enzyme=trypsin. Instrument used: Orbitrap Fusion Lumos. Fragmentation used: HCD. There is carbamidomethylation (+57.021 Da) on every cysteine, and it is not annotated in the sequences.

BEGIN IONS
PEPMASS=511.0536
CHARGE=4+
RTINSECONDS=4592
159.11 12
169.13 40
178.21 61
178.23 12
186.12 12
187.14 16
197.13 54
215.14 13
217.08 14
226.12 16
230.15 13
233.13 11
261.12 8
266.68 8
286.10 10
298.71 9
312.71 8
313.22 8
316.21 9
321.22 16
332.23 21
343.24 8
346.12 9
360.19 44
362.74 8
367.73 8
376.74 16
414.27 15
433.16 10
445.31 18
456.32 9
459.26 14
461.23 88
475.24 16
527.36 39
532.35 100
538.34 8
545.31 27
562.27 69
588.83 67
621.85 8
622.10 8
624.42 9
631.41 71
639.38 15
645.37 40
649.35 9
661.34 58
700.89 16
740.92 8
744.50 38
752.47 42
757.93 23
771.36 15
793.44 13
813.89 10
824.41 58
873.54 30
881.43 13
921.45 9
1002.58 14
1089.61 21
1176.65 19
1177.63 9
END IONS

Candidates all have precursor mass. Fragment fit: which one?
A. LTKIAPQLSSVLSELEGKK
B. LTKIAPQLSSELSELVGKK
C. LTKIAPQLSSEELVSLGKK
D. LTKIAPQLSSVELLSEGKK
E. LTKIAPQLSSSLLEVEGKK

C: LTKIAPQLSSEELVSLGKK.

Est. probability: 0.99
Peaks accounted for:
332.23  y3
445.31  y4
532.35  y5
266.68  y5 2+
631.41  y6
316.21  y6 2+
744.50  y7
873.54  y8
1002.58  y9
1089.61  y10
545.31  y10 2+
1176.65  y11
588.83  y11 2+
645.37  y12 2+
757.93  y14 2+
793.44  y15 2+
215.14  b2
343.24  b3
456.32  b4
527.36  b5
312.71  b6 2+
752.47  b7
376.74  b7 2+
649.35  b12 2+
700.89  y13-NH3 2+
197.13  b2-H2O
367.73  b7-H2O 2+
187.14  a2
186.12  internal GK
217.08  internal SE
226.12  internal PQ
230.15  internal TK
346.12  internal SEE
414.27  internal TKIA
433.16  internal SSEE